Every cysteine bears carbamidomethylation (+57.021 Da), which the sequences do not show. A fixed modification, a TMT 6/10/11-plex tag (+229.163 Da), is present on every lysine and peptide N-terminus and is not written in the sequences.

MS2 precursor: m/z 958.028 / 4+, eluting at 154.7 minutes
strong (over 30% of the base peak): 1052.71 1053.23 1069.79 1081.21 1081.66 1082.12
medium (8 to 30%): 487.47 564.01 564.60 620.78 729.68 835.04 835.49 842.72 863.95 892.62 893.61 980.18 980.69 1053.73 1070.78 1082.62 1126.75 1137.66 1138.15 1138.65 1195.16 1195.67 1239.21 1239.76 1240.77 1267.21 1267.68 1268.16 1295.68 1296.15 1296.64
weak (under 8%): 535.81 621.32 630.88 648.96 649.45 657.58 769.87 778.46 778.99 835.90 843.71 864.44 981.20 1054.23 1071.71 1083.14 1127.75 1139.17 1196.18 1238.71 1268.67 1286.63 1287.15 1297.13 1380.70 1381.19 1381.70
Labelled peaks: 487.47 [a3], 729.68 [b5], 842.72 [b6], 843.71 [b6 13C], 863.95 [b16 2+], 864.44 [y23 3+], 892.62 [y8], 893.61 [y8 13C], 1052.71 [y17 2+], 1069.79 [b8], 1070.78 [b8 13C], 1081.21 [y18 2+], 1126.75 [b9], 1127.75 [b9 13C], 1137.66 [y19 2+], 1195.16 [y20 2+], 1238.71 [y21 2+], 1239.76 [b10], 1240.77 [b10 13C], 1267.21 [y22 2+], 1296.15 [y23 2+], 1381.19 [y25 2+]
Likeliest peptide: AITDVINIGIGGSDLGPLMVTEALKPYSSEGPR 0.90
Formula: C164[13C]8H284N40[15N]2O53S | Explained intensity: 42% | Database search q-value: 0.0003 | Residues the ladder does not order: A1-V5, N7-I8, P17-K25, P26-R33

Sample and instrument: Species listed for the study: Homo sapiens and Bos taurus. Conditions of this sample: material: eye lens; extract: tryptic peptides, high-pH reversed-phase fraction; fraction: 4. Digestion enzyme: trypsin. Mass spectrometer: Orbitrap Fusion Lumos. Fragmentation method: CID. Fragment tolerance: 0.5 m/z.